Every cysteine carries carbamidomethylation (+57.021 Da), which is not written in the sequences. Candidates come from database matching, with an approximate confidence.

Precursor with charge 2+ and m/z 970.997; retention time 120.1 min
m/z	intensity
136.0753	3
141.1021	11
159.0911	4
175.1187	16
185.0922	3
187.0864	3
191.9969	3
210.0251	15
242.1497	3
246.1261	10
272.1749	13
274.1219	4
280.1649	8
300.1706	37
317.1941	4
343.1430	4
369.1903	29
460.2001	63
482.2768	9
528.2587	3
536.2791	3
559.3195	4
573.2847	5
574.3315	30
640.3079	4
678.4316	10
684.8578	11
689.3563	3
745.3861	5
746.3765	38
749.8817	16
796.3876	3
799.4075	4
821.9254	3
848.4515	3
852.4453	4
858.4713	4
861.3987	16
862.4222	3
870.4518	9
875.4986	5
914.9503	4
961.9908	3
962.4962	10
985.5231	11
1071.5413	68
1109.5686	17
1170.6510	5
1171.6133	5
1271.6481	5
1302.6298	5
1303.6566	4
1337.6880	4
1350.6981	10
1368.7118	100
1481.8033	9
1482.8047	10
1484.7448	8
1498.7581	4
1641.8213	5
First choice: GQSALFEVHNIADEIAAR
Conf.: 99%
Mods: none; Molecular formula: C84H133N25O28; Matched intensity: 16%; Bonds covered: 9 of 17; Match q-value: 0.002; Taxon: Pseudomonas aeruginosa
What each peak is: y1 (175.12); y3-NH3 (300.17); y3 (317.19); y5 (559.32); y7 (745.39); y14(2+) (799.41); y8 (858.47); prec-H2O(2+) (961.99); prec-NH3(2+) (962.50); y10 (1109.57); y12 (1337.69); y13 (1484.74)

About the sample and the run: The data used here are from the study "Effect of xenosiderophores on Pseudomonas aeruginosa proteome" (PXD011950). Taxon: Pseudomonas aeruginosa PAO1. Experimental condition: strain: PAO1; material: cell lysate; medium: iron-starvation medium. Digestion enzyme: trypsin. The data come from Q Exactive.